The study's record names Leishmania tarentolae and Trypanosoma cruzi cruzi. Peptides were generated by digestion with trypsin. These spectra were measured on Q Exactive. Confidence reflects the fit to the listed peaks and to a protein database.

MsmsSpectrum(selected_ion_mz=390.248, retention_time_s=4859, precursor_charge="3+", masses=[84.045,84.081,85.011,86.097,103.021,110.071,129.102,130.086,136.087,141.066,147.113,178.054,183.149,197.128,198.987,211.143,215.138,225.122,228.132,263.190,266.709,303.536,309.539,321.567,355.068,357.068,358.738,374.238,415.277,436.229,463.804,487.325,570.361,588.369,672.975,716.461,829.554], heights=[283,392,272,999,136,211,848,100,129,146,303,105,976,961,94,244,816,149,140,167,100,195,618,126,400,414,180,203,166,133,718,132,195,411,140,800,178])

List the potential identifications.
ELPIKTINIK
Match probability: 0.99
Lower-ranked matches: nothing close

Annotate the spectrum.
imm(E-H2O) (84.05), imm(K-NH3) (84.08), imm(L/I) (86.10), y1-H2O (129.10), y1-NH3 (130.09), y1 (147.11), int(LP-CO) (183.15), int(LP) (211.14), a2 (215.14), b2-H2O (225.12), int(IN) (228.13), y8^3 (309.54), y6^2 (358.74), y3 (374.24), y7^2 (415.28), y8^2 (463.80), y4 (487.33), y5-H2O (570.36), y5 (588.37), y6 (716.46), y7 (829.55)